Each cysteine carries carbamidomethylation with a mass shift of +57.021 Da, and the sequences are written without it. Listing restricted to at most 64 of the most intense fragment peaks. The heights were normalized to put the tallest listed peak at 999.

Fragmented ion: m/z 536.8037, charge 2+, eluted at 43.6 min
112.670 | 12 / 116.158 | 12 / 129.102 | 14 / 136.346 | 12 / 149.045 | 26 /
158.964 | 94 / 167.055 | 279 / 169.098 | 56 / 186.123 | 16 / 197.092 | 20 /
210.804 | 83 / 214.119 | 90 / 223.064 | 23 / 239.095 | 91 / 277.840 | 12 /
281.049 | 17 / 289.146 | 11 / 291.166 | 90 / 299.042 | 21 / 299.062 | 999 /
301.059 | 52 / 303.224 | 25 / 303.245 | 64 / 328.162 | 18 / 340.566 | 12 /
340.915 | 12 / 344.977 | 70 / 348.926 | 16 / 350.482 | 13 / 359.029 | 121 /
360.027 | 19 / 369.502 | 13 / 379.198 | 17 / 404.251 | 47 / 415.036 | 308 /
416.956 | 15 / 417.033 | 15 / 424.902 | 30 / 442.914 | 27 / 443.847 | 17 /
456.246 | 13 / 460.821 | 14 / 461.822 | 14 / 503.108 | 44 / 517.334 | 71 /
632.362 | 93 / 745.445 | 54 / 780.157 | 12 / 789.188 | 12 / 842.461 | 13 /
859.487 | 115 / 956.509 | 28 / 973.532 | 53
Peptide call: VNNLDLLGSK (0.99)
Mods: none | Formula: C46H81N13O16 | Theoretical neutral mass: 1071.5924 Da | Bonds covered: 7 of 9 | Protein match: Single-stranded DNA-binding protein 1 (ssb, Q55499) | Residues: 97-106 | Organism: Synechocystis sp. | Stretches of unproven order: G8-K10
Interpreted peaks:
112.670 | 12 [none] / 116.158 | 12 [none] / 129.102 | 14 [y1-18] / 136.346 | 12 [none] / 149.045 | 26 [none] /
158.964 | 94 [none] / 167.055 | 279 [none] / 169.098 | 56 [none] / 186.123 | 16 [a2] / 197.092 | 20 [b2-17] /
210.804 | 83 [none] / 214.119 | 90 [b2] / 223.064 | 23 [none] / 239.095 | 91 [none] / 277.840 | 12 [none] /
281.049 | 17 [none] / 289.146 | 11 [none] / 291.166 | 90 [y3] / 299.042 | 21 [none] / 299.062 | 999 [none] /
301.059 | 52 [none] / 303.224 | 25 [none] / 303.245 | 64 [none] / 328.162 | 18 [b3] / 340.566 | 12 [none] /
340.915 | 12 [none] / 344.977 | 70 [none] / 348.926 | 16 [none] / 350.482 | 13 [none] / 359.029 | 121 [none] /
360.027 | 19 [none] / 369.502 | 13 [none] / 379.198 | 17 [none] / 404.251 | 47 [y4] / 415.036 | 308 [none] /
416.956 | 15 [none] / 417.033 | 15 [none] / 424.902 | 30 [none] / 442.914 | 27 [none] / 443.847 | 17 [none] /
456.246 | 13 [int. NLDL] / 460.821 | 14 [none] / 461.822 | 14 [none] / 503.108 | 44 [none] / 517.334 | 71 [y5] /
632.362 | 93 [y6] / 745.445 | 54 [y7] / 780.157 | 12 [none] / 789.188 | 12 [none] / 842.461 | 13 [y8-17] /
859.487 | 115 [y8] / 956.509 | 28 [y9-17] / 973.532 | 53 [y9]

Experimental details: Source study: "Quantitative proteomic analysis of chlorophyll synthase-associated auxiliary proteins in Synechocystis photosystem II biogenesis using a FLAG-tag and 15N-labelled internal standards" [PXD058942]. Sampled organism(s): Synechocystis sp. PCC 6803. Sample details: strain: FLAG-ChlG/ΔchlG/ΔhliC; genotype: FLAG-tagged ChlG, chlG deletion, hliC knockout; material: thylakoid membranes; treatment: high light (300 µmol photons m-2 s-1); time: 2 h high light; medium: BG11; extract: anti-FLAG pulldown of FLAG-ChlG complexes. The sample was digested using trypsin. The measurements were made on Q Exactive HF.